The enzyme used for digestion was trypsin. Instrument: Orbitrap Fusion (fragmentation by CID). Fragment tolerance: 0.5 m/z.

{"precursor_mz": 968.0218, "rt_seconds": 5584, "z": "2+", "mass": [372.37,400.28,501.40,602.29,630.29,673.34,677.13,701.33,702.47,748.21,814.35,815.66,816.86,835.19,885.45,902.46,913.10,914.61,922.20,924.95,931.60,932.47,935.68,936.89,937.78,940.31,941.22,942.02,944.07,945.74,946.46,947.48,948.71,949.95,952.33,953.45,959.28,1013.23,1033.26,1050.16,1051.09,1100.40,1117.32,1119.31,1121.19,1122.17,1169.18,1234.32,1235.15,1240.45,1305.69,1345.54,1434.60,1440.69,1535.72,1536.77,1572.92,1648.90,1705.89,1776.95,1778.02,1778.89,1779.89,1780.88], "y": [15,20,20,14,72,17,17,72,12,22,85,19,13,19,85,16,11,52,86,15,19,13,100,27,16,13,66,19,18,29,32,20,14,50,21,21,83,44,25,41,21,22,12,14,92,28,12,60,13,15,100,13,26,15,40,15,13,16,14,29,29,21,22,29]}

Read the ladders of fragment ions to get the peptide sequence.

Precursor: m/z 968.0218; charge: 2+; neutral mass: 1934.029 Da.

Here is the y series, read from the C-terminus and starting from water plus a proton (19.018):
y? 677.13: +658.11 = a stretch that the mass alone does not identify
y? 748.21: +71.08 = A
y? 835.19: +86.98 = S
y? 922.20: +87.01 = S
y? 1050.16: +127.96 = Q
y? 1121.19: +71.03 = A
y? 1234.32: +113.13 = L/I
y? 1305.69: +71.37 = A
y? 1434.60: +128.91 = E
y? 1535.72: +101.12 = T
y? 1648.90: +113.18 = L/I
Spacing between the final y ion and MH+: 286.14 = G with the terminal +229.16

b ions in order from the N-terminus, measured from a proton (1.007):
b2 400.28: +399.27 = a gap, perhaps A + V, or G + L/I, after taking off the terminal +229.16
b3 501.40: +101.12 = T
b4 630.29: +128.89 = E
b5 701.33: +71.04 = A
b6 814.35: +113.02 = L/I
b7 885.45: +71.10 = A
b8 1013.23: +127.78 = Q
b9 1100.40: +87.17 = S
b? 1345.54: +245.14 = a gap, perhaps M + N
b? 1572.92: +227.38 = a gap, perhaps A + R, or L/I + N, or Q + V
Difference between MH+ less water and the last b ion: 344.11 = a stretch that the mass alone does not identify

The complement of y 677.13 lies 86.63 from b 1345.54: S

Combined: [+229.1629]-GLTEALAQSSAS[227.38 Da][344.11 Da]. These steps give only the mass of each gap. Any L could be I.

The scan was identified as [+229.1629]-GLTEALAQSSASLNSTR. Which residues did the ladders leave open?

The gap of 227.38 is LN, calculated 227.127.
The gap of 344.11 is STR, calculated 344.181.
Total: 1934.027 Da calculated, 1934.029 Da from the precursor.

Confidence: 0.99
Interpreted peaks: 677.13 -> y6, 748.21 -> y7, 835.19 -> y8, 922.20 -> y9, 1050.16 -> y10, 1121.19 -> y11, 1234.32 -> y12, 1305.69 -> y13, 1434.60 -> y14, 1535.72 -> y15, 1648.90 -> y16, 400.28 -> b2, 501.40 -> b3, 630.29 -> b4, 701.33 -> b5, 814.35 -> b6, 885.45 -> b7, 1013.23 -> b8, 1100.40 -> b9, 1345.54 -> b12, 1572.92 -> b14, 1240.45 -> b11-H2O, 1440.69 -> b13-H2O, 602.29 -> a4, 673.34 -> a5, 959.28 -> precursor-H2O²⁺, 702.47 -> b5 M+1, 1051.09 -> y10 M+1, 1122.17 -> y11 M+1, 1235.15 -> y12 M+1, 1536.77 -> y15 M+1